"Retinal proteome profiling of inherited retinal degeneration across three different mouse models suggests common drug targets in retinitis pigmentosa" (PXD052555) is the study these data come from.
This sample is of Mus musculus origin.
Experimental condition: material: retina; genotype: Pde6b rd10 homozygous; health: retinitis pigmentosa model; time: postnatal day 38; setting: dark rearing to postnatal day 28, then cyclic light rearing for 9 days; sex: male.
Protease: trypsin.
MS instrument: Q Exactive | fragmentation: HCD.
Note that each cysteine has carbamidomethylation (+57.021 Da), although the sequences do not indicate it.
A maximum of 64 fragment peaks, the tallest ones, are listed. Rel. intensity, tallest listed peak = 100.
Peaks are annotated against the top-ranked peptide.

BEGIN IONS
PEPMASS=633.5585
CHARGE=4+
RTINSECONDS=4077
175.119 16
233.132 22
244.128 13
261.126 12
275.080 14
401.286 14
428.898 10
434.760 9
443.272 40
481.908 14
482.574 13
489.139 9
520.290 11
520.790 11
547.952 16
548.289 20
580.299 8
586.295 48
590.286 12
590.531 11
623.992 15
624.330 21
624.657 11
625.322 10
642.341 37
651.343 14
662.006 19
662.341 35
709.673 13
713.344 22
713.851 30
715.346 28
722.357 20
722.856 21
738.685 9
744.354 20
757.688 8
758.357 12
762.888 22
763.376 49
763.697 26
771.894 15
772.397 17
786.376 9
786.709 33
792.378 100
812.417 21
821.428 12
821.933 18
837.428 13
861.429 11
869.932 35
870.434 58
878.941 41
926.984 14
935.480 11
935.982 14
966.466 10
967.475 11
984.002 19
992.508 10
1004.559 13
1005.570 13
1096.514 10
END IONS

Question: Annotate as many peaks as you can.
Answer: y1 175.119 | b3 244.128 | int CN 275.080 | y3 401.286 | y7-17(2+) 434.760 | y7(2+) 443.272 | y12(3+) 481.908 | y9-18(2+) 520.290 | y9-17(2+) 520.790 | y14(3+) 547.952 | y14(3+) M+1 548.289 | y15(3+) 586.295 | y16(3+) 623.992 | y16(3+) M+1 624.330 | y11(2+) 642.341 | y17(3+) 662.006 | y17(3+) M+1 662.341 | y12-18(2+) 713.344 | y12-17(2+) 713.851 | y18(3+) 715.346 | y12(2+) 722.357 | y12(2+) M+1 722.856 | y19(3+) 744.354 | y13-18(2+) 762.888 | y20(3+) 763.376 | y13(2+) 771.894 | y13(2+) M+1 772.397 | b22(3+) 786.376 | y21(3+) 792.378 | y14-18(2+) 812.417 | y14(2+) 821.428 | y14(2+) M+1 821.933 | y15-18(2+) 869.932 | y15-17(2+) 870.434 | y15(2+) 878.941 | y16(2+) 935.480 | y16(2+) M+1 935.982 | y17-17(2+) 984.002 | y17(2+) 992.508

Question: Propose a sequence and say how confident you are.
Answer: GVSGSCNIDVVCPEGDGRRDIIR (confidence 0.99)

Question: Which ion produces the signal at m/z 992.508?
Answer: m/z 992.508: y17(2+), the last 17 residues (NIDVVCPEGDGRRDIIR), charge 2+.

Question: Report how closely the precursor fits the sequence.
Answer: Expected m/z 633.5577; deviation +1.3 ppm.

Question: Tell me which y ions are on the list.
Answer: y1, y3, y7, y11, y12, y13, y14, y15, y16, y17, y18, y19, y20 and y21.